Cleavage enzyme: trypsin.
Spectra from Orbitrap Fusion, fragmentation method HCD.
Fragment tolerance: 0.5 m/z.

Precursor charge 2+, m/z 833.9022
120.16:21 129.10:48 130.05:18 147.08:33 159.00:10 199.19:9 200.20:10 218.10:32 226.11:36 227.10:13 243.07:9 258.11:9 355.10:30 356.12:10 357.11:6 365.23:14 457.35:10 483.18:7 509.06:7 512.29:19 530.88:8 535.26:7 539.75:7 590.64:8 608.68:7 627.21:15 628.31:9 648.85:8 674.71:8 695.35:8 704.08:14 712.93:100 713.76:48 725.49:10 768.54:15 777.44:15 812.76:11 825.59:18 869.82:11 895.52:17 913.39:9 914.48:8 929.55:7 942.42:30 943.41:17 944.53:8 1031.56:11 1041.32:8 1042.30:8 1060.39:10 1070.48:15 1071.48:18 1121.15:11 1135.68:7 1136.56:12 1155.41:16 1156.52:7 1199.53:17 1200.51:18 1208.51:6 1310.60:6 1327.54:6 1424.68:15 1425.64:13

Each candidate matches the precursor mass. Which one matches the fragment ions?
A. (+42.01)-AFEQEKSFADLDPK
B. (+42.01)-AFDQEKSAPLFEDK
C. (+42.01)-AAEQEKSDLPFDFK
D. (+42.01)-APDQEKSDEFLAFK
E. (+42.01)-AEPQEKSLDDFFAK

Answer: E
Matched b and y ions stand at 3 for A, 4 for B, 2 for C, 7 for D and 16 for E.

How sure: 99%
Fragment annotation: 120.16 [immonium F], 129.10 [y1-18], 147.08 [y1], 200.20 [y2-18], 218.10 [y2], 243.07 [b2], 365.23 [y3], 512.29 [y4], 627.21 [y5], 712.93 [y12^2], 725.49 [b12^2 or b6], 777.44 [y13^2], 942.42 [y8], 943.41 [y8 M+1], 1070.48 [y9], 1155.41 [b10], 1156.52 [b10 M+1], 1199.53 [y10], 1310.60 [y11-17], 1327.54 [y11], 1424.68 [y12], 1425.64 [y12 M+1]